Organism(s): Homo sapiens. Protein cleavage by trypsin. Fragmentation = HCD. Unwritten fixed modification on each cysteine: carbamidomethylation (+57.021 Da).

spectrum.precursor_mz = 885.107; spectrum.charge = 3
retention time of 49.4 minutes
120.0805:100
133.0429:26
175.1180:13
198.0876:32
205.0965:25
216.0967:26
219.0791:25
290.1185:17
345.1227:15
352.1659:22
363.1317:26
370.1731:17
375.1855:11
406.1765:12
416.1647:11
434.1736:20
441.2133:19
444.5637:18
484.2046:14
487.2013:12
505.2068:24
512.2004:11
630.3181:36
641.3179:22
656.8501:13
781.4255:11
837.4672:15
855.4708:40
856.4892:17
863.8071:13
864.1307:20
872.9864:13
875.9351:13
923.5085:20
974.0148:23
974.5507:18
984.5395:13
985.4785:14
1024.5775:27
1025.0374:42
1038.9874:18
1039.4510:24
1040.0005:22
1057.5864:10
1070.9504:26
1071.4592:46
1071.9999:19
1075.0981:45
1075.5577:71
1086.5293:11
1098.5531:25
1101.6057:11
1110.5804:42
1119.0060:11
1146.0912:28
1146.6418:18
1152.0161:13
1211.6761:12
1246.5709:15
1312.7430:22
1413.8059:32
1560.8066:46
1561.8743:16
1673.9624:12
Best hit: GSAM[Oxidation]AATTTTAIFTTLNEPKPETQR - fairly high, 90%
Mods: oxidation on M4
Chemical formula: C112H185N31O41S
Calculated monoisotopic mass: 2652.3065 Da
Bonds covered: 11 of 24
Observed mass: 2652.299 Da
Stretches of unproven order: G1-A3, T9-I12, F13-T14, T15-L16, N17-E18, P19-K20, P21-Q24
Fragment assignments: 175.1180: y1, 630.3181: y5, 855.4708: y7, 1098.5531: y9, 656.8501: y11(2+), 1560.8066: y13, 974.0148: y17(2+), 1110.5804: y20(2+), 1146.0912: y21(2+), 216.0967: b3, 363.1317: b4, 434.1736: b5, 505.2068: b6, 837.4672: y7-18, 198.0876: b3-18, 345.1227: b4-18, 370.1731: b5-64, 416.1647: b5-18, 487.2013: b6-18, 406.1765: a5, 290.1185: int(AM[Oxidation]A), 375.1855: int(ATTT), 120.0805: F immonium